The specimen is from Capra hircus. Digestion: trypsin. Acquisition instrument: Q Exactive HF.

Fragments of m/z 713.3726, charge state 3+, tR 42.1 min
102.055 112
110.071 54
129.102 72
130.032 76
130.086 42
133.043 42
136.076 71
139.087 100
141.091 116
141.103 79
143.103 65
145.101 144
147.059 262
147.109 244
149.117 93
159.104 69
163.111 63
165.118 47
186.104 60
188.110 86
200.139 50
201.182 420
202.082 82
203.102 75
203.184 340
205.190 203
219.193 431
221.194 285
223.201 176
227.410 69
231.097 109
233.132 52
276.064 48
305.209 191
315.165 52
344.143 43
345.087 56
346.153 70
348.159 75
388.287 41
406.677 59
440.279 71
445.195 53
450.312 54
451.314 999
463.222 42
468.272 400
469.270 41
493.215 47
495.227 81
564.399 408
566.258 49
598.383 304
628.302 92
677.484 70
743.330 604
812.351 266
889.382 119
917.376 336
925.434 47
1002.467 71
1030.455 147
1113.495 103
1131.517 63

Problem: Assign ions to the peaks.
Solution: 451.314 [y1+] | 564.399 [y2+] | 677.484 [y3+] | 468.272 [b1+] | 628.302 [b2+] | 743.330 [b3+] | 917.376 [b4+] | 1030.455 [b5+] | 1131.517 [b6+] | 1113.495 [b6-H2O+] | 440.279 [a1+] | 889.382 [a4+] | 1002.467 [a5+] | 315.165 [SNL internal] | 102.055 [imm. E] | 133.043 [imm. C(cam)] | 136.076 [imm. Y] | 305.209 [whole tag]

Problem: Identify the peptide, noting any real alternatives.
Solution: [+304.2054]-YC[+57.0215]DC[+71.0371]LTESNLIK[+304.2054]
Posterior probability: 90%
Close rivals: none